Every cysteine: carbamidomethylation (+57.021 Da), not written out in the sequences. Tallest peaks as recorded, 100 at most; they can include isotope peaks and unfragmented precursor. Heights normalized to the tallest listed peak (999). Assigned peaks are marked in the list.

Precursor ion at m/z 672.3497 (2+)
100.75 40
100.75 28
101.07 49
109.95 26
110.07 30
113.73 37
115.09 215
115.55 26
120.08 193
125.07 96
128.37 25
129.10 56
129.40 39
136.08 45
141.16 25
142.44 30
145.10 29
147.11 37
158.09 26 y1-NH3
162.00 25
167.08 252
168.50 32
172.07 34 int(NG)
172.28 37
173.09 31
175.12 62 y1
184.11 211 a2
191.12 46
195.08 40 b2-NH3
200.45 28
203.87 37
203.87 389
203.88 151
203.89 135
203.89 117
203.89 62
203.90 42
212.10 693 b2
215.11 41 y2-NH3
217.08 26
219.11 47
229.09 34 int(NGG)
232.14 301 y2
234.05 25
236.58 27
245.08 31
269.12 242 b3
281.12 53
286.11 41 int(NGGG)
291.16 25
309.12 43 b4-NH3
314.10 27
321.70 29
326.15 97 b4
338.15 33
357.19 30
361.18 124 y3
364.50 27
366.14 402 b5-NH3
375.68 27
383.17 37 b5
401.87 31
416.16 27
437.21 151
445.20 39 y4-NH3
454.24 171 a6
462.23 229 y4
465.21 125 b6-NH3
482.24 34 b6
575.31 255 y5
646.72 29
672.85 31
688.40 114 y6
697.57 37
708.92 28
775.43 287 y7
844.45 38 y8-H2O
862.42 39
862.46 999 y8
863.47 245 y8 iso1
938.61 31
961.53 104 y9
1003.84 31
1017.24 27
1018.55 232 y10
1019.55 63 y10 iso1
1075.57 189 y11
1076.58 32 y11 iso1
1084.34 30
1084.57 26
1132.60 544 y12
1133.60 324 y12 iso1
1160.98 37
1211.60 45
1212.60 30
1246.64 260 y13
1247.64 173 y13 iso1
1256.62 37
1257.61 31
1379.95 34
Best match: PNGGGVSSILTEGR, probability 0.99
Mods: none
Precursor mass error: +0.6 ppm
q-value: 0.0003
Precursor neutral mass: 1342.685 Da

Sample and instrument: The proteins had been digested by trypsin. The instrument in this experiment was Q Exactive.